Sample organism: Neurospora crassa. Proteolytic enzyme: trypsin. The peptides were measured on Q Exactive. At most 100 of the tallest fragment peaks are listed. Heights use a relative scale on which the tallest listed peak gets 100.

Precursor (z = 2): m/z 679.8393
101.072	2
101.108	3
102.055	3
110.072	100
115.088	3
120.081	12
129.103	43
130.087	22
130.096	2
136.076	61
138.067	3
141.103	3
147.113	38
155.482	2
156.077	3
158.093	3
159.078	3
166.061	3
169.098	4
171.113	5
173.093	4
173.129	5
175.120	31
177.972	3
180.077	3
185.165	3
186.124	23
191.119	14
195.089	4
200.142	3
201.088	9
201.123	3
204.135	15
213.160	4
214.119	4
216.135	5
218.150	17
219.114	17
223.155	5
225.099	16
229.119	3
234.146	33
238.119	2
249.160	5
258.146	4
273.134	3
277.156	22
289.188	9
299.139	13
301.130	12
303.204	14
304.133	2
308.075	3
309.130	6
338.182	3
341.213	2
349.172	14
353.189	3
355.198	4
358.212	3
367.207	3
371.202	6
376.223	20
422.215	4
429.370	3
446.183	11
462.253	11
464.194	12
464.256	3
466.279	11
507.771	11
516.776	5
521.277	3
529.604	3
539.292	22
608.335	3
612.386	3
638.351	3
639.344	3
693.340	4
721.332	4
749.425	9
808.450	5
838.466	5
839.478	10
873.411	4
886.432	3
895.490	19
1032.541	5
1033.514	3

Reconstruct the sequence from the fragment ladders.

The precursor's neutral mass is 1357.664 Da, given m/z 679.8393 and charge 2+.

Reading the y ions from the C-terminus, with water plus a proton (19.018) as the start:
y1 147.113: +128.095 = K
y2 218.150: +71.037 = A
y3 289.188: +71.038 = A
y4 376.223: +87.035 = S
y6 638.351: +262.128 = a gap consistent with V + Y
y8 808.450: +170.099 = a gap consistent with A + V, or G + L/I
y9 895.490: +87.040 = S
y10 1032.541: +137.051 = H
Step from the final y ion to the whole peptide (MH+): 326.13 = tentatively Y + Y

The b ladder begins at 1.007 (a proton) and is read from the N-terminus:
b? 464.194: +463.187 = a gap that this step does not resolve
b? 721.332: +257.138 = a gap consistent with E + K, or R + T

The steps fix [gap 326.13]HS[gap 170.099][gap 262.128]SAAK, where a mass stands for residues that they leave open.

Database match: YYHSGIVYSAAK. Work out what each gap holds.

326.13 Da is YY, whose residues add up to 326.127.
170.099 Da is GI, whose residues add up to 170.106.
262.128 Da is VY, whose residues add up to 262.132.
The peptide's calculated mass is 1357.667 Da.

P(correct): 0.99
Labelled peaks: 147.113 y1, 218.150 y2, 289.188 y3, 376.223 y4, 638.351 y6, 808.450 y8, 895.490 y9, 1032.541 y10, 516.776 y10^2+, 464.194 b3, 721.332 b6, 129.103 y1-H2O, 130.087 y1-NH3, 201.123 y2-NH3, 358.212 y4-H2O, 521.277 y5-H2O, 507.771 y10-H2O^2+, 446.183 b3-H2O, 299.139 a2, 693.340 a6, 159.078 internal SA, 171.113 internal GI, 185.165 internal IV-CO, 213.160 internal IV, 225.099 internal HS, 258.146 internal SGI, 273.134 internal YH-CO, 301.130 internal YH, 101.108 immonium K, 110.072 immonium H, 136.076 immonium Y